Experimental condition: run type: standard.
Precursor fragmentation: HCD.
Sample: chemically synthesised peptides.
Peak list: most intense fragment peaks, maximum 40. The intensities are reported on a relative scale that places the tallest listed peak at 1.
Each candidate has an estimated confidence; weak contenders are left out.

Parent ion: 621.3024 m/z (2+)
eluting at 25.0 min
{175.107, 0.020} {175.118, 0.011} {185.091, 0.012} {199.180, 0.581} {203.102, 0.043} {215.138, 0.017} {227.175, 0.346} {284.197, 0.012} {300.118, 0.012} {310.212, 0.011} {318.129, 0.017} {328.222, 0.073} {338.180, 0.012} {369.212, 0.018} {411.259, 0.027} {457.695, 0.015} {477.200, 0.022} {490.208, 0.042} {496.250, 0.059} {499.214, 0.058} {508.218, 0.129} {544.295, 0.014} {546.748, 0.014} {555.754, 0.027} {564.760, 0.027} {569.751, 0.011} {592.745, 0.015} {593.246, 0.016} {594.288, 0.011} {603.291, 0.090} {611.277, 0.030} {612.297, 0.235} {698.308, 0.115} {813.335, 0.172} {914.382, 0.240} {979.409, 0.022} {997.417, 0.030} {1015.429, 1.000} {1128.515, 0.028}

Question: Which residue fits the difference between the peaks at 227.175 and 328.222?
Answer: That is a gap of 101.047, so it matches threonine (T) (residue mass 101.048).

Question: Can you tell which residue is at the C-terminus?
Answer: Arginine, symbol R.

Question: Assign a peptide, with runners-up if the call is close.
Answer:
- LITTDSDGTYR [99%]

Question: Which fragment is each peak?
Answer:
175.107	internal TT-CO
175.118	y1
185.091	internal TT-H2O
199.180	a2
203.102	internal TT
215.138	internal IT
227.175	b2
300.118	internal TTD-H2O
310.212	b3-H2O
318.129	internal TTD
328.222	b3
338.180	y2
411.259	b4-H2O
457.695	y8 2+
496.250	y4
499.214	y9-H2O 2+
508.218	y9 2+
544.295	b5
555.754	y10-H2O 2+
564.760	y10 2+
611.277	y5
612.297	precursor-H2O 2+
698.308	y6
813.335	y7
914.382	y8
997.417	y9-H2O
1015.429	y9
1128.515	y10

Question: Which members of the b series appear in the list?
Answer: b2, b3 and b5.

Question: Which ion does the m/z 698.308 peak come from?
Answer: The ion observed at m/z 698.308 is y6. It represents the last 6 residues (SDGTYR), charge 1+.